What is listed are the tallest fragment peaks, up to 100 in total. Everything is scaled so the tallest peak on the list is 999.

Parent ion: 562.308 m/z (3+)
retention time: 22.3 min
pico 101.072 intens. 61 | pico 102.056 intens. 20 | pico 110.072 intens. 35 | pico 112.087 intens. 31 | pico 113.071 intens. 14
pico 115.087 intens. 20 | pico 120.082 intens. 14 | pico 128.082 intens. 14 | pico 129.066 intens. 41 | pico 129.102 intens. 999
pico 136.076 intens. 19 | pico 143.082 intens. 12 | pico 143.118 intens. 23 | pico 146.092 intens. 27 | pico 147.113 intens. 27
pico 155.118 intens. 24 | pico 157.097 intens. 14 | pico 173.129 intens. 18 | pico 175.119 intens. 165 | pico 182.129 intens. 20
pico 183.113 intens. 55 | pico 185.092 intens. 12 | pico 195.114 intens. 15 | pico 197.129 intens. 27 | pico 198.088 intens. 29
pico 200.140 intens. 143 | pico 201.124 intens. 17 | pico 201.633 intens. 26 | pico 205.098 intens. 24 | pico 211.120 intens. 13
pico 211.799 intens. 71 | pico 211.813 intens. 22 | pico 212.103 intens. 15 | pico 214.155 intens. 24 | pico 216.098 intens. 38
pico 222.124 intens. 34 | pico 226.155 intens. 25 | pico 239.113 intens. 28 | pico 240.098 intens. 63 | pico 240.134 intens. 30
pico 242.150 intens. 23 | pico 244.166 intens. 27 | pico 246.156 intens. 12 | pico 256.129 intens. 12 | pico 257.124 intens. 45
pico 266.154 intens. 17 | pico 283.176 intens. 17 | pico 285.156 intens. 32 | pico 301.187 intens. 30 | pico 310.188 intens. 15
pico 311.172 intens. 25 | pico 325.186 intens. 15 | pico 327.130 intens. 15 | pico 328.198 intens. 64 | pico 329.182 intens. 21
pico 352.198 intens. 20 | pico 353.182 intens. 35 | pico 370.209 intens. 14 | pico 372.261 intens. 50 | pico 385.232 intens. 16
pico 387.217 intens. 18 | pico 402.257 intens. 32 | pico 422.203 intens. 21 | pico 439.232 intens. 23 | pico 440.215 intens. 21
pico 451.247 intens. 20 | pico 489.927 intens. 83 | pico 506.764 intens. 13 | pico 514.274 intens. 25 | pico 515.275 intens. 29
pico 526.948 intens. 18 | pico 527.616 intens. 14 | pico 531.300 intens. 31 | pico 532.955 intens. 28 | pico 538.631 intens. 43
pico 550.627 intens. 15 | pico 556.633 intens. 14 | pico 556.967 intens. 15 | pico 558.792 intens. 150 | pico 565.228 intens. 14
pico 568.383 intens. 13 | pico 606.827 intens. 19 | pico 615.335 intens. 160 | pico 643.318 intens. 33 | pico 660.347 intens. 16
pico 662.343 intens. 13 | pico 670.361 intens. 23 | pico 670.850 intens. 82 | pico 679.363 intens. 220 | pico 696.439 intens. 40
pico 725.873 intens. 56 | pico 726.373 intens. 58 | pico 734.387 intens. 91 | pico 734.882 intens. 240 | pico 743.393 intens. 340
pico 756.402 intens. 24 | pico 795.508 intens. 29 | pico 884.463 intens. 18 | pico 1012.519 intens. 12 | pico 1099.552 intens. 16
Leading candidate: AKQQLSQQLEEARR (prob. 0.99)
Monoisotopic mass: 1683.9016 Da
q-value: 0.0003
Peak labels:
  743.393 y12²⁺
  734.882 y12-NH3²⁺
  679.363 y11²⁺
  175.119 y1
  615.335 y10²⁺
  558.792 y9²⁺
  200.140 b2
  734.387 y12-H2O²⁺
  670.850 y11-NH3²⁺
  328.198 b3
  101.072 immonium Q
  183.113 b2-NH3
  257.124 int. QQ
  538.631 y13³⁺
  216.098 int. SQ
  643.318 y5-NH3
  402.257 y3
  531.300 y4
  112.087 immonium R-NH3
  198.088 int. SQ-H2O
  515.275 y8²⁺
  201.633 y3²⁺
  514.274 y4-NH3
  311.172 b3-NH3
  214.155 int. QL-CO
  756.402 y6-NH3
  439.232 b4-NH3
  670.361 y11-H2O²⁺
  242.150 int. QL
  329.182 int. QLS
  182.129 b2-H2O
  102.056 immonium E
  451.247 y7²⁺
  606.827 y10-NH3²⁺
  387.217 y6²⁺
  173.129 int. LS-CO
  884.463 y7-NH3
  266.154 y4²⁺
  201.124 int. LS
  660.347 y5
  385.232 y3-NH3
  1099.552 y9-NH3
  556.967 p-NH3³⁺ 13C
  310.188 b3-H2O
  370.209 int. QQL
  556.633 p-NH3³⁺
  506.764 y8-NH3²⁺
  1012.519 y8-NH3

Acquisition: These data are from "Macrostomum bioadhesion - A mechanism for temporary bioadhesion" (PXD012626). The sample material stems from Macrostomum lignano. Sample conditions: strain: DV1. Proteins were proteolysed with trypsin. Measured on Q Exactive (HCD).